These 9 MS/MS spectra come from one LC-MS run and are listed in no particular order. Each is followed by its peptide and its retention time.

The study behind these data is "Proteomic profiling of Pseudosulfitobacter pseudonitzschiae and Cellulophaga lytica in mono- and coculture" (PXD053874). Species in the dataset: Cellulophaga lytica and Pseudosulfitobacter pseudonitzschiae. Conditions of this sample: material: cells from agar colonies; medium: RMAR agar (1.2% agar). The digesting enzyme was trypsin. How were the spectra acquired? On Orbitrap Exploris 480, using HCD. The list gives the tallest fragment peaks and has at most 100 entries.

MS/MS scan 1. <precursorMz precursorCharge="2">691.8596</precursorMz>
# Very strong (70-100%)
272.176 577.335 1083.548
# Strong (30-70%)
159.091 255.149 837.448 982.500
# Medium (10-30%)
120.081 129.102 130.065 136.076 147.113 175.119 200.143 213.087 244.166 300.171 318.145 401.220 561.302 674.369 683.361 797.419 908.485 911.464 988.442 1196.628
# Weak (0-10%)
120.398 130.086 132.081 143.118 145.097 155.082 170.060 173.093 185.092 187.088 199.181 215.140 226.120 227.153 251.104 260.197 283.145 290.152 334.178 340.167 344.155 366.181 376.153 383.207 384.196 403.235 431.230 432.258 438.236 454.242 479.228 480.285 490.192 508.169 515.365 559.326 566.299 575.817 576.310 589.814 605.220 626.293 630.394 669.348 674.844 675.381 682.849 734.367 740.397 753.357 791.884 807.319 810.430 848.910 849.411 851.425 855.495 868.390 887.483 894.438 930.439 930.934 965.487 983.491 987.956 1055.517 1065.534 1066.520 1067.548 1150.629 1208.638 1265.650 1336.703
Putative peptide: WLTANGYPGYLK
Chance of being right: 99%
Could also be: none
Matched peaks: {"147.113": "y1", "260.197": "y2", "480.285": "y4", "577.335": "y5", "740.397": "y6", "797.419": "y7", "911.464": "y8", "982.500": "y9", "1083.548": "y10", "1196.628": "y11", "300.171": "b2", "401.220": "b3", "129.102": "y1-18", "130.086": "y1-17", "894.438": "y8-17", "1065.534": "y10-18", "1066.520": "y10-17", "589.814": "y11-18(2+)", "383.207": "b3-18", "454.242": "b4-18", "626.293": "b6-17", "272.176": "a2", "682.849": "precursor-18(2+)", "145.097": "internal TA-28", "155.082": "internal PG", "173.093": "internal TA", "215.140": "internal LT", "318.145": "internal GYP", "334.178": "internal GYL", "344.155": "internal TANG", "431.230": "internal PGYL", "136.076": "imm Y", "159.091": "imm W"}
Elution time: 32.4 minutes

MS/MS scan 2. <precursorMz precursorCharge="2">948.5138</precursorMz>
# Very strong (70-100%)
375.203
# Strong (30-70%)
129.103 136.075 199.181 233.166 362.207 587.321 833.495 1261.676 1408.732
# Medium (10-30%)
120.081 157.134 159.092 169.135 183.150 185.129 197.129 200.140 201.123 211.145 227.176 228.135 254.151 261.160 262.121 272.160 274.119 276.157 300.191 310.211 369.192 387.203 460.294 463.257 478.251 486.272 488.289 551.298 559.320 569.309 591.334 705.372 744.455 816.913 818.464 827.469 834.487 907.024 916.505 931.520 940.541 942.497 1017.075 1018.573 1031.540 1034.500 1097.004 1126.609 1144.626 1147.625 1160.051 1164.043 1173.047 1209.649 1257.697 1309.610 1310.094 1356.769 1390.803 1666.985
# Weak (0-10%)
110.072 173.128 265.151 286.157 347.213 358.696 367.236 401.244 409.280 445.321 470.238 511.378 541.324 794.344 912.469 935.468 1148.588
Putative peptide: IFNLFNESLLNITTKE
Chance of being right: 99%
Could also be: none
Matched peaks: {"276.157": "y2", "478.251": "y4", "591.334": "y5", "705.372": "y6", "818.464": "y7", "1018.573": "y9", "1147.625": "y10", "1261.676": "y11", "1408.732": "y12", "261.160": "b2", "375.203": "b3", "488.289": "b4", "233.166": "a2", "347.213": "a3", "460.294": "a4", "120.081": "imm F"}
Another precursor seems to contribute: ALSLANKELADTYNQQGYFPLVVLLDGDKNILEK, 4+, precursor 949.01. Ions: b2 185.129, b3 272.160, b8 827.469, y9 1031.540, b11 1126.609, y10 1144.626, y12 1356.769
Elution time: 49.9 minutes

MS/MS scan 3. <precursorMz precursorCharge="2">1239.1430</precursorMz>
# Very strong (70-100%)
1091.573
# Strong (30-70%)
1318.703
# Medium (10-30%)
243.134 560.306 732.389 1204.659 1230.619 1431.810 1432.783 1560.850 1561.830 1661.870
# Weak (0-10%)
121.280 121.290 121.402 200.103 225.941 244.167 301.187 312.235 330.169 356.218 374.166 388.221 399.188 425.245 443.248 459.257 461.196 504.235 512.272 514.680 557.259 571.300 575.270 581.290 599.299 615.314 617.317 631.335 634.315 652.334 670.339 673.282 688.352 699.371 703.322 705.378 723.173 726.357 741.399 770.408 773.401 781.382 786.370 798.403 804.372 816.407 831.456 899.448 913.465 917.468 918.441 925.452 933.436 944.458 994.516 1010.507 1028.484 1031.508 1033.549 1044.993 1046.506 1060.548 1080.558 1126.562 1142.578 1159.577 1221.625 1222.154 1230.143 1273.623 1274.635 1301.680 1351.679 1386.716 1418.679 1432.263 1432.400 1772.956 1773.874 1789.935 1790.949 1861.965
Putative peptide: IELSSSAQTEINLPYVTATASGPK
Chance of being right: 99%
Could also be: none
Matched peaks: {"244.167": "y2", "301.187": "y3", "388.221": "y4", "459.257": "y5", "560.306": "y6", "631.335": "y7", "732.389": "y8", "831.456": "y9", "994.516": "y10", "1091.573": "y11", "1204.659": "y12", "1318.703": "y13", "1431.810": "y14", "1560.850": "y15", "1661.870": "y16", "1789.935": "y17", "243.134": "b2", "356.218": "b3", "443.248": "b4", "617.317": "b6", "688.352": "b7", "816.407": "b8", "917.468": "b9", "1046.506": "b10", "1159.577": "b11", "1273.623": "b12", "1386.716": "b13", "1301.680": "y13-17", "425.245": "b4-18", "512.272": "b5-18", "599.299": "b6-18", "670.339": "b7-18", "798.403": "b8-18", "899.448": "b9-18", "1028.484": "b10-18", "1142.578": "b11-17", "1230.143": "precursor-18(2+)", "1230.619": "precursor-17(2+)", "200.103": "internal AQ", "330.169": "internal ELS", "374.166": "internal SSAQ", "1274.635": "b12 isotope", "1790.949": "y17 isotope"}
Elution time: 35.7 minutes

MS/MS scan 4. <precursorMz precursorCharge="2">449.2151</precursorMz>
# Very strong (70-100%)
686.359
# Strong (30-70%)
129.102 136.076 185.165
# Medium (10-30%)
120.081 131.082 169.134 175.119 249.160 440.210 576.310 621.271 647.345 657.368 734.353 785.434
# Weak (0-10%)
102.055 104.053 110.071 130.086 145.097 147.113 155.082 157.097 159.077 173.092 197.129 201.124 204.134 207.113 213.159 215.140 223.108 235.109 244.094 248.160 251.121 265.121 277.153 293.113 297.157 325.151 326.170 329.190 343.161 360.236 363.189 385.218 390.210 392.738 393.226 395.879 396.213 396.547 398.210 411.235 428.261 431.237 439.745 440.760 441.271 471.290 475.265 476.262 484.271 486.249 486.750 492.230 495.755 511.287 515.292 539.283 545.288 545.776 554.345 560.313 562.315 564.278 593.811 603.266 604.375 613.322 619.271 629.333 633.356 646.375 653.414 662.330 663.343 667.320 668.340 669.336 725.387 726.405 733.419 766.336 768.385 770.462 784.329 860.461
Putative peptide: YLEEDTK
Chance of being right: 99%
Could also be: none
Matched peaks: {"147.113": "y1", "248.160": "y2", "363.189": "y3", "492.230": "y4", "621.271": "y5", "734.353": "y6", "277.153": "b2", "129.102": "y1-18", "130.086": "y1-17", "603.266": "y5-18", "249.160": "a2", "440.210": "precursor-18(2+)", "102.055": "imm E", "136.076": "imm Y"}
Another precursor seems to contribute: SAPVENVATDGKR, 3+, precursor 448.57. Ions: b2 159.077, y1 175.119, y3 360.236, y4 475.265, y5 576.310, y6 647.345, b8 768.385, y8 860.461
Elution time: 9.2 minutes

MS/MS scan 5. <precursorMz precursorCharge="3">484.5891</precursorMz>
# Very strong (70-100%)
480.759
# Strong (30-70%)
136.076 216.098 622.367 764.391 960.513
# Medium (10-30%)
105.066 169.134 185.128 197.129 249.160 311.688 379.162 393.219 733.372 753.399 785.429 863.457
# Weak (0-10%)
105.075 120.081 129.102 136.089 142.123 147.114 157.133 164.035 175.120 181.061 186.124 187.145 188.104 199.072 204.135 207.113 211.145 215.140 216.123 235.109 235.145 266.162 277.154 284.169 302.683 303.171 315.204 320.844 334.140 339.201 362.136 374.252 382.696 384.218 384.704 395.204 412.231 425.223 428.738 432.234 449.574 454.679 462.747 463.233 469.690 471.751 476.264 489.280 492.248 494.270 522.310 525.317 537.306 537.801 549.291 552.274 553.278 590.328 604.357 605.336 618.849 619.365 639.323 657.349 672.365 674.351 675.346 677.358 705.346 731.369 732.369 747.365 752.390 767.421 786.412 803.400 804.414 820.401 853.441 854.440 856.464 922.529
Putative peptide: SQYIPVSSTDKAR
Chance of being right: 99%
Could also be: none
Matched peaks: {"175.120": "y1", "374.252": "y3", "489.280": "y4", "590.328": "y5", "677.358": "y6", "764.391": "y7", "382.696": "y7(2+)", "863.457": "y8", "432.234": "y8(2+)", "960.513": "y9", "480.759": "y9(2+)", "537.306": "y10(2+)", "216.098": "b2", "379.162": "b3", "492.248": "b4", "639.323": "b12(2+)", "747.365": "y7-17", "471.751": "y9-18(2+)", "674.351": "y12-17(2+)", "199.072": "b2-17", "362.136": "b3-17", "188.104": "a2", "169.134": "internal PV-28", "197.129": "internal PV", "211.145": "internal IP", "249.160": "internal YI-28", "277.154": "internal YI", "136.076": "imm Y"}
Another precursor seems to contribute: LAYPIQHK, 2+, precursor 485.28. Ions: y1 147.114, b2 185.128, y3 412.231, y4 525.317, y5 622.367, y6 785.429, y7 856.464
Elution time: 14.6 minutes

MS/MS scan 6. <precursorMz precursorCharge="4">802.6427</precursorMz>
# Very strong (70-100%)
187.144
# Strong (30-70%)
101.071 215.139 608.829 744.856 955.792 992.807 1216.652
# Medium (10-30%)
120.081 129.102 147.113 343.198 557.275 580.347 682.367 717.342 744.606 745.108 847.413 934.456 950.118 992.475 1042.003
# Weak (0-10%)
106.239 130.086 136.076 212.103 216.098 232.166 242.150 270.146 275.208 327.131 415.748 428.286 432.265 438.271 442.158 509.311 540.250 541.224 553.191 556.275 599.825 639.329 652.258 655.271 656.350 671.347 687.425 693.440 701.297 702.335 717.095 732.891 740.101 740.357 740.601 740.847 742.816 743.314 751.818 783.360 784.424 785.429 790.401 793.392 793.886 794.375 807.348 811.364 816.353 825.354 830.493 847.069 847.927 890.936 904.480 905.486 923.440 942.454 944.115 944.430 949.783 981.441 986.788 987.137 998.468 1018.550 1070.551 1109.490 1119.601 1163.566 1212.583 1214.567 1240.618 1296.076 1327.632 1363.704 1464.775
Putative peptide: TIQPNDDVNKSQSSNDTFPTGMHIAAYKK
Chance of being right: 99%
Could also be: none
Matched peaks: {"147.113": "y1", "275.208": "y2", "438.271": "y3", "509.311": "y4", "580.347": "y5", "693.440": "y6", "830.493": "y7", "415.748": "y7(2+)", "1018.550": "y9", "1119.601": "y10", "1216.652": "y11", "608.829": "y11(2+)", "1363.704": "y12", "682.367": "y12(2+)", "1464.775": "y13", "732.891": "y13(2+)", "790.401": "y14(2+)", "847.413": "y15(2+)", "890.936": "y16(2+)", "934.456": "y17(2+)", "998.468": "y18(2+)", "1042.003": "y19(2+)", "847.069": "y23(3+)", "1327.632": "y24(2+)", "923.440": "y25(3+)", "955.792": "y26(3+)", "717.095": "y26(4+)", "215.139": "b2", "343.198": "b3", "1212.583": "b11", "129.102": "y1-18", "130.086": "y1-17", "599.825": "y11-18(2+)", "187.144": "a2", "212.103": "internal PN", "216.098": "internal SQ", "242.150": "internal IQ", "327.131": "internal PND", "442.158": "internal PNDD", "541.224": "internal PNDDV", "655.271": "internal PNDDVN", "101.071": "imm Q", "120.081": "imm F", "136.076": "imm Y", "717.342": "y26(4+) isotope"}
Elution time: 22.7 minutes

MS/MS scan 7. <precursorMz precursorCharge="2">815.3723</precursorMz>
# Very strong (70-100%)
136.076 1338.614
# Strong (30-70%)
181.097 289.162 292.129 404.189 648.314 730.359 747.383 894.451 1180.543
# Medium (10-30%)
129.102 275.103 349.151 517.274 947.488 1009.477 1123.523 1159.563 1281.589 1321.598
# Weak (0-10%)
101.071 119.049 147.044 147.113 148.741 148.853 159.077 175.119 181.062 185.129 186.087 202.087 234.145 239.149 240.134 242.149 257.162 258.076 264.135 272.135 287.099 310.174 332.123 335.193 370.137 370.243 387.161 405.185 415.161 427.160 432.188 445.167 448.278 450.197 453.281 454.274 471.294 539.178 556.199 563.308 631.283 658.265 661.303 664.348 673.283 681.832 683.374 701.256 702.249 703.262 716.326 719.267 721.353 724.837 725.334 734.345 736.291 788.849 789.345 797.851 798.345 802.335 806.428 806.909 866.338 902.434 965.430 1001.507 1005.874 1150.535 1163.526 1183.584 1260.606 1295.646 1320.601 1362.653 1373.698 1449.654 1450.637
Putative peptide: YQGTGNDFVMIDNR
Chance of being right: 99%
Could also be: none
Matched peaks: {"175.119": "y1", "289.162": "y2", "404.189": "y3", "517.274": "y4", "648.314": "y5", "747.383": "y6", "894.451": "y7", "1009.477": "y8", "1123.523": "y9", "1180.543": "y10", "1281.589": "y11", "1338.614": "y12", "292.129": "b2", "349.151": "b3", "450.197": "b4", "736.291": "b7", "272.135": "y2-17", "387.161": "y3-17", "631.283": "y5-17", "730.359": "y6-17", "1163.526": "y10-17", "1320.601": "y12-18", "661.303": "y12-17(2+)", "1449.654": "y13-17", "724.837": "y13-18(2+)", "275.103": "b2-17", "332.123": "b3-17", "432.188": "b4-18", "719.267": "b7-17", "866.338": "b8-17", "264.135": "a2", "159.077": "internal GT", "186.087": "internal QG", "287.099": "internal GND", "101.071": "imm Q", "136.076": "imm Y", "725.334": "y13-18(2+) isotope"}
Elution time: 28.6 minutes

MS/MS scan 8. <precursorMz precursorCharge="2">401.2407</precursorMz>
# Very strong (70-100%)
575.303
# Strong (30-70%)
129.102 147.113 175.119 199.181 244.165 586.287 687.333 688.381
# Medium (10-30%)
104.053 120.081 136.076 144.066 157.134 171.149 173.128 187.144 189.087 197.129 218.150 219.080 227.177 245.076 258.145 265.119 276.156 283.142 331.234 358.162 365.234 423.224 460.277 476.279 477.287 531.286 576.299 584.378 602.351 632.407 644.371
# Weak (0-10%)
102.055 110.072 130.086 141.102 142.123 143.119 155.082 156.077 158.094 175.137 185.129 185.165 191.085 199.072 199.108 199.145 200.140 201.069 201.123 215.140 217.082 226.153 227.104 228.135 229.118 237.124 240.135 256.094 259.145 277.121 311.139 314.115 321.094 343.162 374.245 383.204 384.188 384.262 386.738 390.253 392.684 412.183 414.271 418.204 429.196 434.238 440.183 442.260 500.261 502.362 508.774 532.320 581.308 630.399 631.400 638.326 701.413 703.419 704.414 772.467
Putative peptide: LIDELAK
Chance of being right: 99%
Could also be: none
Matched peaks: {"147.113": "y1", "218.150": "y2", "331.234": "y3", "460.277": "y4", "575.303": "y5", "688.381": "y6", "227.177": "b2", "129.102": "y1-18", "130.086": "y1-17", "200.140": "y2-18", "201.123": "y2-17", "199.181": "a2", "358.162": "internal IDE", "429.196": "internal DELA", "102.055": "imm E"}
Elution time: 20.2 minutes

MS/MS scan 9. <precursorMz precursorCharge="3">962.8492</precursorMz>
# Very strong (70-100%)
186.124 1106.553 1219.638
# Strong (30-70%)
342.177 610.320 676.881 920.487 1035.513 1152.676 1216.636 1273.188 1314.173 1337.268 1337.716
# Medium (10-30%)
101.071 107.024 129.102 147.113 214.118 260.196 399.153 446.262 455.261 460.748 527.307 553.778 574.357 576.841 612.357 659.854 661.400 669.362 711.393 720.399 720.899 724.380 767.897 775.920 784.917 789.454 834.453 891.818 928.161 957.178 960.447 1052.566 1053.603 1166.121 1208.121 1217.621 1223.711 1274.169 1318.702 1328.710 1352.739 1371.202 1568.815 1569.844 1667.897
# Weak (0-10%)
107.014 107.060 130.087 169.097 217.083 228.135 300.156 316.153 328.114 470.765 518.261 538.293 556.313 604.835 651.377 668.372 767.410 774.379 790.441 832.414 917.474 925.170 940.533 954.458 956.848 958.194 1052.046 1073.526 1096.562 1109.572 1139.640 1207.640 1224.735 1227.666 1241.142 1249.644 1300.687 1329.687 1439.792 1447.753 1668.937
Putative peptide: NVQLTIDRIVAESEVLADMQSKGEIK
Chance of being right: 99%
Could also be: none
Matched peaks: {"147.113": "y1", "260.196": "y2", "446.262": "y4", "574.357": "y5", "789.454": "y7", "920.487": "y8", "460.748": "y8(2+)", "1035.513": "y9", "518.261": "y9(2+)", "1106.553": "y10", "553.778": "y10(2+)", "1219.638": "y11", "610.320": "y11(2+)", "1318.702": "y12", "659.854": "y12(2+)", "1447.753": "y13", "724.380": "y13(2+)", "767.897": "y14(2+)", "832.414": "y15(2+)", "917.474": "y17(2+)", "1052.046": "y19(2+)", "1109.572": "y20(2+)", "1166.121": "y21(2+)", "1216.636": "y22(2+)", "1273.188": "y23(2+)", "214.118": "b2", "342.177": "b3", "455.261": "b4", "556.313": "b5", "940.533": "b8", "470.765": "b8(2+)", "1053.603": "b9", "527.307": "b9(2+)", "1152.676": "b10", "576.841": "b10(2+)", "1223.711": "b11", "612.357": "b11(2+)", "1352.739": "b12", "676.881": "b12(2+)", "1439.792": "b13", "720.399": "b13(2+)", "1568.815": "b14", "784.917": "b14(2+)", "1667.897": "b15", "834.453": "b15(2+)", "1249.644": "b23(2+)", "1314.173": "b24(2+)", "129.102": "y1-18", "130.087": "y1-17", "1300.687": "y12-18", "1207.640": "y22-18(2+)", "1208.121": "y22-17(2+)", "1328.710": "y24-17(2+)", "538.293": "b5-18", "651.377": "b6-18", "668.372": "b12-17(2+)", "711.393": "b13-18(2+)", "775.920": "b14-18(2+)", "1241.142": "b23-17(2+)", "186.124": "a2", "956.848": "precursor-18(3+)", "957.178": "precursor-17(3+)", "217.083": "internal ES", "228.135": "internal VQ", "300.156": "internal VAE", "316.153": "internal SEV", "101.071": "imm Q", "720.899": "b13(2+) isotope"}
Elution time: 47.1 minutes